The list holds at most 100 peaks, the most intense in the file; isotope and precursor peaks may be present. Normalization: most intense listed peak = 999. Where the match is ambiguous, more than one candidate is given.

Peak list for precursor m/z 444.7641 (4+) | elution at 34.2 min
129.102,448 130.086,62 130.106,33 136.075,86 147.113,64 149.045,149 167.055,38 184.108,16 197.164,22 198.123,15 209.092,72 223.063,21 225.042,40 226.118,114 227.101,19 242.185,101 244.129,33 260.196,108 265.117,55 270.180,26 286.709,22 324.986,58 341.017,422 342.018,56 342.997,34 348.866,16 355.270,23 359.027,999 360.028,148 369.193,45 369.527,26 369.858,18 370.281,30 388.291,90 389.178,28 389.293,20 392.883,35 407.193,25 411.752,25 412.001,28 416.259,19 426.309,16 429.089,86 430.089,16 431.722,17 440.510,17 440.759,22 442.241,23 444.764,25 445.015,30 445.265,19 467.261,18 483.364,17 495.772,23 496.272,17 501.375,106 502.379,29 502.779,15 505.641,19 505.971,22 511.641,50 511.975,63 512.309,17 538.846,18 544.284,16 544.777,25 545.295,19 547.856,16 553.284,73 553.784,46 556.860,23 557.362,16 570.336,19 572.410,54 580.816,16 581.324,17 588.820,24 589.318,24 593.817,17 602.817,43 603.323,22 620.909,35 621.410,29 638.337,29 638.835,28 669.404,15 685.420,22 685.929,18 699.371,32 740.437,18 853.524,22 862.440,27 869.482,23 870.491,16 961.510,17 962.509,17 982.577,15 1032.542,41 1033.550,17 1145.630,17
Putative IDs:
1. DKYEKLRGDVAIKLK (near certain, 99%)
PTMs: none
Chemical formula: C80H138N22O23
Matched intensity: 45%
Source protein: Arfaptin-2 (ARFIP2, P53365)
Position in protein: 270-284
Observed mass: 1775.027 Da
Order not fixed by the main ion series: D1-K2, L6-R7
Assignments: 129.102 y1-H2O; 226.118 b2-H2O; 260.196 y2; 501.375 y4; 242.185 y2-H2O; 388.291 y3; 136.075 immonium Y; 553.284 b9^2; 147.113 y1; 511.975 y13^3 M+1; 130.086 y1-NH3; 572.410 y5; 511.641 y13^3; 553.784 b9^2 M+1; 369.193 b9^3; 602.817 b10^2; 620.909 y11^2; 130.106 y1-H2O M+1; 244.129 b2; 445.015 parent^4 M+1; 370.281 y3-H2O; 502.379 y4 M+1; 621.410 y11^2 M+1; 638.337 b11^2; 638.835 b11^2 M+1; 389.178 b3-H2O; 369.527 b9^3 M+1; 407.193 b3; 444.764 parent^4; 544.777 b9-NH3^2; 442.241 int(LRGD); 355.270 int(IKL); 556.860 y10^2; 495.772 b8^2; 286.709 y5^2; 603.323 b10^2 M+1; 440.759 parent-NH3^4 M+1; 389.293 y3 M+1; 227.101 b2-NH3; 445.265 parent^4 M+2; 369.858 b9^3 M+2; 467.261 b7^2; 512.309 y13^3 M+2; 593.817 b10-H2O^2; 496.272 b8^2 M+1; 440.510 parent-NH3^4; 483.364 y4-H2O; 544.284 b9-H2O^2; 557.362 y10^2 M+1; 426.309 int(AIKL); 547.856 y10-H2O^2

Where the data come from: The sample was taken from Homo sapiens. Digestion was done with trypsin. The peptide ions were fragmented by HCD.